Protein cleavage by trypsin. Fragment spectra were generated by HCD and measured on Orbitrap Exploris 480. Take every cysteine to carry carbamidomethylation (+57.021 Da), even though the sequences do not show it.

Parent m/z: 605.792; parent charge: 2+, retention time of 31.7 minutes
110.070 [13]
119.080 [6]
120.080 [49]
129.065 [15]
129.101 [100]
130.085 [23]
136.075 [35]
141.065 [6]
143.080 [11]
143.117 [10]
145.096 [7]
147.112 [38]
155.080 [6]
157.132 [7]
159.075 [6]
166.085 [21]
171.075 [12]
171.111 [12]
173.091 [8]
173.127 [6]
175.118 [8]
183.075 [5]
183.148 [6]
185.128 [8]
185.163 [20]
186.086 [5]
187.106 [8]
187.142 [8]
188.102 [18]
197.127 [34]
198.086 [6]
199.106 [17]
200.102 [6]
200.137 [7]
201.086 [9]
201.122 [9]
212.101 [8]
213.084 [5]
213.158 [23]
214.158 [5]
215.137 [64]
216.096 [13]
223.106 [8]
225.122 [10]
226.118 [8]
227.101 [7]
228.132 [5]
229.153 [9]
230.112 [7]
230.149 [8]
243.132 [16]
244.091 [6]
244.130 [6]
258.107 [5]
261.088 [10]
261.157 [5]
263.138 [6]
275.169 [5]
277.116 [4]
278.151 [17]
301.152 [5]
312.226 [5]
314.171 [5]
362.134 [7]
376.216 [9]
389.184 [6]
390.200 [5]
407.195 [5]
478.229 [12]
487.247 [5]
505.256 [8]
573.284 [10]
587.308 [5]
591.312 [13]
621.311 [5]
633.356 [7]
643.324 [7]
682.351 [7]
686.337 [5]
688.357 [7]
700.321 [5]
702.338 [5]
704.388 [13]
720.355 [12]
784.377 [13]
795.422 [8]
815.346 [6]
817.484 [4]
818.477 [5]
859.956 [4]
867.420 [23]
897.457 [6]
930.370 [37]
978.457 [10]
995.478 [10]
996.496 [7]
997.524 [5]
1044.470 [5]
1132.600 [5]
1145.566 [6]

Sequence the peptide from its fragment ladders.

Charge 2+ and m/z 605.792 put the neutral mass of the precursor at 1209.569 Da.

From a start of water plus a proton (19.018), the y ions read from the C-terminal end:
y1 147.112: +128.094 = K
y2 278.151: +131.039 = M
y3 407.195: +129.044 = E
y4 478.229: +71.034 = A
y5 591.312: +113.083 = L/I
y6 720.355: +129.043 = E
y7 867.420: +147.065 = F
y8 995.478: +128.058 = Q
Final y -> MH+: 215.10 = a gap that fits N + T, or Q + S (order open)

Reading, N- to C-terminus: {215.10}QFELAEMK (unresolved stretches are given as masses). L is written for L/I.

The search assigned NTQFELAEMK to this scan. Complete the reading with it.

NT accounts for the 215.10 gap (calc. 215.091).
Its calculated mass is 1209.570 Da, and the precursor gives 1209.569.

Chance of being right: 99%
Assignments:
ion	m/z
imm(F)	120.080
y1-H2O	129.101
y1-NH3	130.085
y1	147.112
a2	188.102
b2-H2O	198.086
b2	216.096
y2	278.151
int. ELA	314.171
y3-H2O	389.184
int. FEL	390.200
y3	407.195
y4	478.229
y5	591.312
y6-H2O	702.338
y6	720.355
y7	867.420
y8-NH3	978.457
y8	995.478